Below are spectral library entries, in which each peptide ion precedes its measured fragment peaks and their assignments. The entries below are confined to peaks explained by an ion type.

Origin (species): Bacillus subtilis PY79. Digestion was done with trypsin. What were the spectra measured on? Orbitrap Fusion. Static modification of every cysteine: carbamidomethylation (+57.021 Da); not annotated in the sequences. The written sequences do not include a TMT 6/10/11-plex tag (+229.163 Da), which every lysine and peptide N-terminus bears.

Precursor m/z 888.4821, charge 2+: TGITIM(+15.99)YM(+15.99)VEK
230.17 (I=100) = whole tag
602.37 (I=51) = b4
376.28 (I=49) = y1
501.33 (I=38) = b3
473.33 (I=33) = a3
798.50 (I=31) = b6-CH4SO
687.46 (I=30) = a5
715.46 (I=25) = b5
388.24 (I=24) = b2
331.22 (I=22) = b1
505.32 (I=19) = y2
850.49 (I=17) = y5-CH4SO
604.39 (I=17) = y3
961.56 (I=12) = b7-CH4SO
584.36 (I=12) = b4-H2O
303.22 (I=9) = a1
697.45 (I=8) = b5-H2O
136.08 (I=7) = imm Y
574.38 (I=7) = a4
ID confidence: very likely

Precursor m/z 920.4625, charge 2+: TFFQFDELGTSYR
230.17 (I=100) = whole tag
825.42 (I=51) = y7
331.22 (I=45) = b1
753.42 (I=32) = b4
175.12 (I=32) = y1
478.29 (I=32) = b2
1015.52 (I=31) = b6
696.37 (I=28) = y6
136.08 (I=27) = imm Y
303.22 (I=23) = a1
120.08 (I=23) = imm F
625.36 (I=22) = b3
597.36 (I=21) = a3
1144.56 (I=16) = b7
158.09 (I=13) = y1-NH3
450.29 (I=13) = a2
1087.51 (I=11) = y9
321.16 (I=9) = y2-NH3
807.41 (I=7) = y7-H2O
276.14 (I=7) = int(FQ)
338.18 (I=7) = y2
725.42 (I=7) = a4
391.16 (I=6) = int(QFD)
ID confidence: near certain

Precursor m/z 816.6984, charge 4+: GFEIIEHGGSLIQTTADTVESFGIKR
918.52 (I=100) = b6
676.39 (I=78) = b4
1238.65 (I=77) = b10-H2O
1265.74 (I=64) = y9
1256.65 (I=52) = b10
563.30 (I=50) = b3
110.07 (I=48) = imm H
789.47 (I=48) = b5
1653.90 (I=47) = y13
1169.62 (I=40) = b9
1781.97 (I=39) = y14
1055.58 (I=39) = b7
1764.95 (I=33) = y14-NH3
936.59 (I=32) = y6
1112.60 (I=31) = b8
1552.85 (I=31) = y12
1895.05 (I=31) = y15
230.17 (I=30) = whole tag
1451.80 (I=26) = y11
1065.63 (I=24) = y7
1228.66 (I=24) = a10
1380.77 (I=22) = y10
2209.21 (I=20) = y19
1369.74 (I=14) = b11
1482.82 (I=13) = b12
1610.88 (I=13) = b13
120.08 (I=13) = imm F
175.12 (I=12) = y1
648.39 (I=10) = a4
1341.74 (I=9) = a11
890.52 (I=9) = a6
ID confidence: near certain